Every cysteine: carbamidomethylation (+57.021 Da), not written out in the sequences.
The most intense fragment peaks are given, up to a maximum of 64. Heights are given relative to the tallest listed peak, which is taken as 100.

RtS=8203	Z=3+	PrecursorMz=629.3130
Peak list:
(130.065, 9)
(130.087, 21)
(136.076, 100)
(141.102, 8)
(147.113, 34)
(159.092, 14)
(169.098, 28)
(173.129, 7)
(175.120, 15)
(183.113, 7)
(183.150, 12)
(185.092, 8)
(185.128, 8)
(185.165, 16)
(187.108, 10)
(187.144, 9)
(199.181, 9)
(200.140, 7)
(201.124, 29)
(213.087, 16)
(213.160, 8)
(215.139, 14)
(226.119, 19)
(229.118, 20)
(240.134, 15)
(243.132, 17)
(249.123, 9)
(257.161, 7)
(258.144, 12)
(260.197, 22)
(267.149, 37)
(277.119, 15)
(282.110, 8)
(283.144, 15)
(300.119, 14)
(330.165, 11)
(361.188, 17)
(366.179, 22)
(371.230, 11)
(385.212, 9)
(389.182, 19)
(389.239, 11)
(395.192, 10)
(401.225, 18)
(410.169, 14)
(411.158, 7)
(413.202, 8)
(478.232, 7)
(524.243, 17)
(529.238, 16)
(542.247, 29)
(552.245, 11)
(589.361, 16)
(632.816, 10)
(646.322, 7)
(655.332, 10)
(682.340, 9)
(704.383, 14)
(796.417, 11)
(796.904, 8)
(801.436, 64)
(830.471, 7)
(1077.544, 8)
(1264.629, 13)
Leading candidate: VSAPAGYYFEPDSIEIK
Match probability: 99%
Lower-ranked matches: nothing close
Molecular formula: C88H128N18O28
Monoisotopic mass: 1884.9145 Da
Precursor error: +1.4 ppm
Share of listed intensity explained: 51%
Backbone bonds with an ion: 10 of 16
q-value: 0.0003
From protein: Nicotinic receptor-associated protein 4 (nra-4, H2KYE0)
Organism: Caenorhabditis elegans
Measured neutral mass: 1884.917 Da
Residues whose order the peaks leave open: V1-S2, P4-Y7, F9-E10, S13-I14
Peak labels:
y1-NH3	130.087
imm(Y)	136.076
y1	147.113
b2-H2O	169.098
b2	187.108
internal-PAG	226.119
b3-H2O	240.134
b3	258.144
y2	260.197
internal-PDS-H2O	282.110
internal-PDS	300.119
internal-SIE	330.165
y3-H2O	371.230
internal-PAGY	389.182
y3	389.239
y7 2+	401.225
internal-PDSI	413.202
internal-PDSIE	542.247
internal-PAGYY	552.245
y5	589.361
b7	646.322
internal-PDSIEI	655.332
y6	704.383
y7	801.436
y9	1077.544

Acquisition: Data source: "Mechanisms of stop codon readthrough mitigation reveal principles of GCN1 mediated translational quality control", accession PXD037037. Species in the dataset: Caenorhabditis elegans and Homo sapiens. Proteolysis was carried out with trypsin. Instrument and fragmentation method: Q Exactive HF, HCD.